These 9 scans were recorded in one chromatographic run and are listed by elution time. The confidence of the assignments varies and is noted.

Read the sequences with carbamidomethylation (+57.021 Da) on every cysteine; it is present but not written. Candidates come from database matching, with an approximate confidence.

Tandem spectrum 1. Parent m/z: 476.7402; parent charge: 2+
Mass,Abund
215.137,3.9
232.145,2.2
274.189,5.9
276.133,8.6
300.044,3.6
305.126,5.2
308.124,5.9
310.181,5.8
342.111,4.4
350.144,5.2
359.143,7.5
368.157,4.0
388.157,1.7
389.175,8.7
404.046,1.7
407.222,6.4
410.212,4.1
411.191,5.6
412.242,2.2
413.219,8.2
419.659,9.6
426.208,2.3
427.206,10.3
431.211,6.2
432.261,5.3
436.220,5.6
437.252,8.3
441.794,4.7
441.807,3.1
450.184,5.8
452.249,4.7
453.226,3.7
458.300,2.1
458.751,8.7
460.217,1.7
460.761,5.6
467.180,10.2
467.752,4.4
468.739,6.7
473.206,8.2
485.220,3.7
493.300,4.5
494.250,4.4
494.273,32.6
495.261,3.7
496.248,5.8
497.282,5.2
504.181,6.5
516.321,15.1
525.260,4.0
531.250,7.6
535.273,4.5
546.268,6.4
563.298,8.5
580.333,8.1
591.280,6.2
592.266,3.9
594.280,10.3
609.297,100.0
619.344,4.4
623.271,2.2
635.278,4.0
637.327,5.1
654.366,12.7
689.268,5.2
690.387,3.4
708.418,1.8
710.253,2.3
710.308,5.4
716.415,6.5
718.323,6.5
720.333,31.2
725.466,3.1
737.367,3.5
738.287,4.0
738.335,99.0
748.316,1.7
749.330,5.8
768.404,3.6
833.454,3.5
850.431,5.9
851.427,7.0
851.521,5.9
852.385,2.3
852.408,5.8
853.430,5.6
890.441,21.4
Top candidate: TLESEAFR
Confidence: low
Lower-ranked matches: TELSEAFR, very low
The peaks leave doubt about the order of one residue pair.
Peak labels under the best match: y(5) (609.297), y(6) (738.335), y(7) (851.427), y(7)++ (426.208), b(2) (215.137), b(4) (431.211), y(5)-H2O (591.280), y(5)-NH3 (592.266), y(6)-H2O (720.333)

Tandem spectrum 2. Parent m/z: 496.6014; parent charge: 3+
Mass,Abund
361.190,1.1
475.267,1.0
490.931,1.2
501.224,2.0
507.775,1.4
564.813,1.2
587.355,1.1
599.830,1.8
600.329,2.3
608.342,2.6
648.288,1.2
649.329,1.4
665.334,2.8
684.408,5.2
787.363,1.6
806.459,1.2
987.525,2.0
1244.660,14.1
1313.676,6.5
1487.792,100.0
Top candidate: SRPCFRPILADR
Confidence: very high
Molecular formula: C64H106N22O17S; Error: -0.2 ppm; Bond coverage: 9 of 11; Residues whose order the peaks leave open: S1-R2, P3-C4
Peak labels: y(3) (361.190), y(5) (587.355), y(6) (684.408), y(10) (1244.660), b(4) (501.224), b(5) (648.288), b(8)++ (507.775), b(10)++ (599.830), b(11) (1313.676), b(6)-NH3 (787.363), parent-NH3+++ (490.931), parent (1487.792), b(10)++ iso1 (600.329)

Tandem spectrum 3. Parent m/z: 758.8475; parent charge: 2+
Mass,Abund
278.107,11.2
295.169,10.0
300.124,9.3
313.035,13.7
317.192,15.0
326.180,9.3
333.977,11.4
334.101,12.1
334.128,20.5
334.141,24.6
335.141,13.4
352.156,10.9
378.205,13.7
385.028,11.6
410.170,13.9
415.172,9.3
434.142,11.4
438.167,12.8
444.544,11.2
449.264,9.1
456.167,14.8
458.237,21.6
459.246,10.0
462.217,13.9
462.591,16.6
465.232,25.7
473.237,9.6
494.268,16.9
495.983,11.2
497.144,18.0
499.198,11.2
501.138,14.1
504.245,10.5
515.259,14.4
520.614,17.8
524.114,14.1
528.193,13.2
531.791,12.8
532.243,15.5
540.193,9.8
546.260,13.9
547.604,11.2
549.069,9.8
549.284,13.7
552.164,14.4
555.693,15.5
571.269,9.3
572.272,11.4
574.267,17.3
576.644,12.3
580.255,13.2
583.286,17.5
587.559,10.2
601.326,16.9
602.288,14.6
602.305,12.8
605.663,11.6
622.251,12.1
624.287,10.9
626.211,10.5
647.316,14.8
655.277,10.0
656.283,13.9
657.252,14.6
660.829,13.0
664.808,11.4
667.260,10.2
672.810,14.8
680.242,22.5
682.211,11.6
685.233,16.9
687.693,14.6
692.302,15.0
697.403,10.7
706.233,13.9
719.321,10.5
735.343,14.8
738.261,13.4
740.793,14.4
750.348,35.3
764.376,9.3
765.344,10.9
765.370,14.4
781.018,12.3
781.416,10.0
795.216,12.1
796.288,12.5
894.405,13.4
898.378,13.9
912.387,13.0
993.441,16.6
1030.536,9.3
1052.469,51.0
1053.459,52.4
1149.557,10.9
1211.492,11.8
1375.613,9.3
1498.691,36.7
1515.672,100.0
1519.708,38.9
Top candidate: STYLGTEYSGPADR
Confidence: very high
Molecular formula: C65H97N17O25; Error: -2.4 ppm; Bond coverage: 8 of 13; Residues whose order the peaks leave open: S1-T2, G5-T6, P11-R14
Peak labels: y(4) (458.237), y(5) (515.259), y(6) (602.288), y(7) (765.344), y(8) (894.405), y(10) (1052.469), y(11)++ (583.286), y(12)++ (664.808), b(3) (352.156), b(4) (465.232), y(11)-H2O++ (574.267), b(3)-H2O (334.141), b(5)-H2O (504.245), parent-NH3++ (750.348)

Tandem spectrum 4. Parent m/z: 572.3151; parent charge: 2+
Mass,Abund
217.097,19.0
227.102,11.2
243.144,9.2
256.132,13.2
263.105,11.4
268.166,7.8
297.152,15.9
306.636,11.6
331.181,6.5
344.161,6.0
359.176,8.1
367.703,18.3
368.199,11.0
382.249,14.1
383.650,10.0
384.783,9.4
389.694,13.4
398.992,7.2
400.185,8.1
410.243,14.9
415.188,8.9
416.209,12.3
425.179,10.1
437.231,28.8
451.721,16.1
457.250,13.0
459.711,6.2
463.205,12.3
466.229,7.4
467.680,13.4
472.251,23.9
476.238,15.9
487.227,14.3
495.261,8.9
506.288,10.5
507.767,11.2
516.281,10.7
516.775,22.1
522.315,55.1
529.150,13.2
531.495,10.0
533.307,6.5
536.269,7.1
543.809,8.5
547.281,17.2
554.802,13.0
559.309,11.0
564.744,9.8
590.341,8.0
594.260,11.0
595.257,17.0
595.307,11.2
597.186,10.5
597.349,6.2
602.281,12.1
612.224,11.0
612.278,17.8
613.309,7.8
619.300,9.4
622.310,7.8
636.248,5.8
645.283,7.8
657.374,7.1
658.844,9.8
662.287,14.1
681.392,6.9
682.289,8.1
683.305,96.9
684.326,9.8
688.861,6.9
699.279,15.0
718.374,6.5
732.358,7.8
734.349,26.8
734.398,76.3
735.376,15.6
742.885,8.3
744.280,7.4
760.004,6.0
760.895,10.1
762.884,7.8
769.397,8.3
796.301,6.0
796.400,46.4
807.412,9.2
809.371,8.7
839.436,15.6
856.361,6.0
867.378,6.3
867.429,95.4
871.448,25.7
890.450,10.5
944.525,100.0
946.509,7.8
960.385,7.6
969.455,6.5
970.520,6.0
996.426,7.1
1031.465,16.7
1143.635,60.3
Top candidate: AGAPLPDPLHR
Confidence: high
Molecular formula: C51H82N16O14; Error: -3.5 ppm; Bond coverage: 4 of 10; Residues whose order the peaks leave open: A1-A3, P6-D7, P8-R11
Peak labels: y(4) (522.315), y(6) (734.398), y(6)++ (367.703), y(8) (944.525), b(4) (297.152), b(5) (410.243), b(7) (622.310), parent (1143.635)

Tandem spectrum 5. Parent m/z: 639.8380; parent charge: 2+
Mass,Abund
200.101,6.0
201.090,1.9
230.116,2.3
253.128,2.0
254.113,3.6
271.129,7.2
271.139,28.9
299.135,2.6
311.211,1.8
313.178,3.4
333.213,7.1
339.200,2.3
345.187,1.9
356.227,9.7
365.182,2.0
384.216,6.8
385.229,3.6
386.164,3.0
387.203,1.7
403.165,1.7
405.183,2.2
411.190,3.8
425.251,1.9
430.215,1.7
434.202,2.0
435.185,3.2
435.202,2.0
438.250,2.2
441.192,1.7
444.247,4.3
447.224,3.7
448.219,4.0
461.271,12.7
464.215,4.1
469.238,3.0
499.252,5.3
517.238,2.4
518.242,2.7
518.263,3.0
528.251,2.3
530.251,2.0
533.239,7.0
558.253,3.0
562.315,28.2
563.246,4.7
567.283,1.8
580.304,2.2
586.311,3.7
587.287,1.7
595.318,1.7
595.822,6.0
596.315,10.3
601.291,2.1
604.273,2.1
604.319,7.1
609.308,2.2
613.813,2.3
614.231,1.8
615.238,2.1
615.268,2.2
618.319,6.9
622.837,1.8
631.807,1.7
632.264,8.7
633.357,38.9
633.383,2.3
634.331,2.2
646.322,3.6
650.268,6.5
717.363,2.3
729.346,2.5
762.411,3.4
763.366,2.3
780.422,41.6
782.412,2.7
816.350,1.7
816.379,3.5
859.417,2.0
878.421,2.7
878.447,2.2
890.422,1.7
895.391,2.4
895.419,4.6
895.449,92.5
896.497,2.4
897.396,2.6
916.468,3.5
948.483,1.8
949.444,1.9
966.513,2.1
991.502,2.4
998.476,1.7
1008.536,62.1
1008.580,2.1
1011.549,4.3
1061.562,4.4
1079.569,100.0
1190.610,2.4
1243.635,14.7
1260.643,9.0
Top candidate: AQALDFATQSVK
Confidence: very high
Molecular formula: C56H91N15O19; Error: -0.1 ppm; Bond coverage: 9 of 11; Residues whose order the peaks leave open: S10-K12
Peak labels: y(3) (333.213), y(4) (461.271), y(5) (562.315), y(6) (633.357), y(7) (780.422), y(8) (895.449), y(9) (1008.536), y(10) (1079.569), y(11)++ (604.319), b(2) (200.101), b(3) (271.139), b(5) (499.252), b(6) (646.322), b(7) (717.363), y(4)-NH3 (444.247), y(7)-H2O (762.411), y(8)-NH3 (878.421), y(9)-NH3 (991.502), y(10)-H2O (1061.562), y(11)-NH3 (1190.610), y(11)-H2O++ (595.318), b(3)-H2O (253.128), b(3)-NH3 (254.113), internal DFAT (435.185), internal ALDF (447.224), internal FATQ (448.219)

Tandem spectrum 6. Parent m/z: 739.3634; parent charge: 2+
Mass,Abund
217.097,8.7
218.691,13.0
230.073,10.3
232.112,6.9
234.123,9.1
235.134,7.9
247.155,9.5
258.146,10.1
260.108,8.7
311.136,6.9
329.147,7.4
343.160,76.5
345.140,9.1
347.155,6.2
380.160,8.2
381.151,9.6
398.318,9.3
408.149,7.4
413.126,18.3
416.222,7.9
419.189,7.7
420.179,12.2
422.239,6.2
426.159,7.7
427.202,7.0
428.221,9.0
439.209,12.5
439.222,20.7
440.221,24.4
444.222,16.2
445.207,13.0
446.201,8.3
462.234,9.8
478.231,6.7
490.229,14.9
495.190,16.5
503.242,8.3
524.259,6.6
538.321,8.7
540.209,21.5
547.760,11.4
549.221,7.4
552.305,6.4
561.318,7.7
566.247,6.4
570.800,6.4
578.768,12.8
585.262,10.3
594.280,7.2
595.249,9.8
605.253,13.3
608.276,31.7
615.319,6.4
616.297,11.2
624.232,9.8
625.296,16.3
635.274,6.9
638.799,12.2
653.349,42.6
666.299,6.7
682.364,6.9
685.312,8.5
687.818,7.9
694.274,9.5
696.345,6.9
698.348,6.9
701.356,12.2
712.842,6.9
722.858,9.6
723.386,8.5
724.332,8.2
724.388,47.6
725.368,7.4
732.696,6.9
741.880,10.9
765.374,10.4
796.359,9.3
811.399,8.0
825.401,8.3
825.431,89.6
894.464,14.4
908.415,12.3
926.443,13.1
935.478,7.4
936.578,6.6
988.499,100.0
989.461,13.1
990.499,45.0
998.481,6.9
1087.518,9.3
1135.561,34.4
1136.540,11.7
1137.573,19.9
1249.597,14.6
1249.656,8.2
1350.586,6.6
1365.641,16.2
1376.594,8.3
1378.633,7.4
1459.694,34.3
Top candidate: IDNFYTATIYEK
Confidence: very high
Molecular formula: C69H100N14O22; Error: -1.0 ppm; Bond coverage: 8 of 11; Residues whose order the peaks leave open: I1-D2, Y10-K12
Peak labels: y(3) (439.222), y(4) (552.305), y(5) (653.349), y(6) (724.388), y(7) (825.431), y(8) (988.499), y(9) (1135.561), y(10) (1249.597), y(10)++ (625.296), b(3) (343.160), b(4) (490.229), b(8) (926.443), y(2)-H2O (258.146), y(10)-H2O++ (616.297), b(5)-H2O (635.274), b(8)-H2O (908.415), a(4) (462.234), internal DNFY (540.209)

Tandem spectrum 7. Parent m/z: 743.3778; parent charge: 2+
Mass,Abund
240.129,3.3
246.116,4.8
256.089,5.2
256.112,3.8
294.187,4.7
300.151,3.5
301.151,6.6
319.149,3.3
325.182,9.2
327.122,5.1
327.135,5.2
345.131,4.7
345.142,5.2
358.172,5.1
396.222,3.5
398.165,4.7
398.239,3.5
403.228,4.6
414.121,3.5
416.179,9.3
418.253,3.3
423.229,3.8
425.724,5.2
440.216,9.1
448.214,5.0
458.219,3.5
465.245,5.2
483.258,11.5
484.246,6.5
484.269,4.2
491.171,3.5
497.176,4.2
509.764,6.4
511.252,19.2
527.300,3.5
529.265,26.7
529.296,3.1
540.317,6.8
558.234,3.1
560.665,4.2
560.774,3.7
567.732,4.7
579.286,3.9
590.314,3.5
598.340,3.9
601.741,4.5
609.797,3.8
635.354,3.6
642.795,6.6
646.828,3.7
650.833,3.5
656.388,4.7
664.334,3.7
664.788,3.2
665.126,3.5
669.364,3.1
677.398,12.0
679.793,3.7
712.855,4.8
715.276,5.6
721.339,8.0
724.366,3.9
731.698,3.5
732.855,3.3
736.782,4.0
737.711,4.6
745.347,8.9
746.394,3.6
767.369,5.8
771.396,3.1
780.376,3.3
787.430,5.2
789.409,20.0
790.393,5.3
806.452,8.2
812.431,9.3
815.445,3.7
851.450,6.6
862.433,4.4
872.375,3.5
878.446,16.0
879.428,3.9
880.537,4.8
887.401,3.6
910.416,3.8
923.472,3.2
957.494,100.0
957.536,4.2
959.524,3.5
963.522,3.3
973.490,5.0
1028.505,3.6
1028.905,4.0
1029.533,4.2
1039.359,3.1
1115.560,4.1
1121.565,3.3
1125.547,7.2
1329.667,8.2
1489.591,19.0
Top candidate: ALADSAPAPMWVTR
Confidence: high
Molecular formula: C66H104N18O19S; Error: -2.4 ppm; Bond coverage: 4 of 13; Residues whose order the peaks leave open: A1-D4, P7-A8, P9-R14
Peak labels: y(6) (789.409), y(8) (957.494), y(10) (1115.560), b(5) (458.219), b(6) (529.265), y(6)-H2O (771.396), y(12)-NH3++ (642.795), b(5)-H2O (440.216), b(6)-H2O (511.252), internal ADSA (345.142)

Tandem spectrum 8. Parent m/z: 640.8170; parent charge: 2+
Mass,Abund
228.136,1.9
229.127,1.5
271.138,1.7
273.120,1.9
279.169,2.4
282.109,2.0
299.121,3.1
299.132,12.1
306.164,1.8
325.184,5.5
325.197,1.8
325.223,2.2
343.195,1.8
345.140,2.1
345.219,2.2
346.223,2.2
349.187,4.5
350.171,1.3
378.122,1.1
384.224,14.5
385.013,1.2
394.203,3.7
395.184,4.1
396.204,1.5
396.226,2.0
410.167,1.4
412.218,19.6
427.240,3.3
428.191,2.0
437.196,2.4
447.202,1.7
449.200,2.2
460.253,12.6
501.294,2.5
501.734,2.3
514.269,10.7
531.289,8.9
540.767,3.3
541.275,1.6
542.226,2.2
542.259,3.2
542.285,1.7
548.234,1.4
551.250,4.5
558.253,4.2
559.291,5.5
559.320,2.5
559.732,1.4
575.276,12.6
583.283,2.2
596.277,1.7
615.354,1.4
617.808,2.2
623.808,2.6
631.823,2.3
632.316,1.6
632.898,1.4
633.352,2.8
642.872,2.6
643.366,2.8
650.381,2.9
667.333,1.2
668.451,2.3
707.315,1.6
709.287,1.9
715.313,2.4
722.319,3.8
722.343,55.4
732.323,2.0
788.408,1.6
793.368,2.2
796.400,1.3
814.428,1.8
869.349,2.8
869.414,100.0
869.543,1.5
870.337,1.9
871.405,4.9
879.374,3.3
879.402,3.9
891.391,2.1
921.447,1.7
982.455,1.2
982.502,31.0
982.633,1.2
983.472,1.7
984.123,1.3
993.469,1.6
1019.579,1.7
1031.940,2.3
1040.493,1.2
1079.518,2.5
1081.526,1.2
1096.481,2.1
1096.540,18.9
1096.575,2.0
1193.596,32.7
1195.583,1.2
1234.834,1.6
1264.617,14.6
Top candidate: SPNIFFDDVAR
Confidence: very high
Molecular formula: C58H85N15O18; Error: -0.2 ppm; Bond coverage: 8 of 10; Residues whose order the peaks leave open: V9-R11
Peak labels: y(3) (345.219), y(4) (460.253), y(5) (575.276), y(6) (722.343), y(7) (869.414), y(8) (982.502), y(9) (1096.540), y(10) (1193.596), b(3) (299.132), b(4) (412.218), b(5) (559.291), y(2)-NH3 (229.127), y(5)-NH3 (558.253), y(9)-NH3 (1079.518), b(3)-NH3 (282.109), b(4)-H2O (394.203), b(5)-H2O (541.275), b(5)-NH3 (542.259), a(3) (271.138), a(4) (384.224), a(5) (531.289), parent-H2O++ (631.823), parent-NH3++ (632.316), internal PNI (325.184), internal FFD (410.167)

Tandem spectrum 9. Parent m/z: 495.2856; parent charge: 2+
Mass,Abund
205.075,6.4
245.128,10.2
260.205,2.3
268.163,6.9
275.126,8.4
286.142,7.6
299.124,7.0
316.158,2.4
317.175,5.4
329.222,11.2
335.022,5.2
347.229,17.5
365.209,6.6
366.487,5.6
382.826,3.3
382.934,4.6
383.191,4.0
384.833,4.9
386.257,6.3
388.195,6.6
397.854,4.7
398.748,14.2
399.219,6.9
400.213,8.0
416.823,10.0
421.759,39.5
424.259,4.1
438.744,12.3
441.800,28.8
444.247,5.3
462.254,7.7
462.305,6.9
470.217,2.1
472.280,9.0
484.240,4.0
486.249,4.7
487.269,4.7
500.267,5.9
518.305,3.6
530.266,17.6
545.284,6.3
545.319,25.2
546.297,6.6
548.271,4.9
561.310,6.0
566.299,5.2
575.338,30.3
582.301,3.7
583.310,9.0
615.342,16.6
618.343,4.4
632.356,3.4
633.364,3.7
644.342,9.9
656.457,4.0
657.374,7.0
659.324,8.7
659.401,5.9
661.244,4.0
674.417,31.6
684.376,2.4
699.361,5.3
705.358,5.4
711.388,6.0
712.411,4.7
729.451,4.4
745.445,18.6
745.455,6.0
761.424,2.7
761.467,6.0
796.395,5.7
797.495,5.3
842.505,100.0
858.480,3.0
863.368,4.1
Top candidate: FPAVDLSKL
Confidence: very high
Molecular formula: C47H76N10O13; Error: -2.7 ppm; Bond coverage: 7 of 8; Residues whose order the peaks leave open: S7-K8
Peak labels: y(3) (347.229), y(5) (575.338), y(6) (674.417), y(7) (745.445), y(8) (842.505), y(8)++ (421.759), b(2) (245.128), b(5) (530.266), b(8) (858.480), y(3)-H2O (329.222), y(6)-NH3 (657.374), internal AVD (286.142), internal DLSK (444.247), internal PAVDLS (583.310)

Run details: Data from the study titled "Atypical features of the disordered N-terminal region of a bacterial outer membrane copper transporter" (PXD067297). Source species: Caulobacter vibrioides NA1000. The sample: strain: NA1000; medium: PYE. Digestion of the proteins employed trypsin. Instrument for these spectra: timsTOF Pro.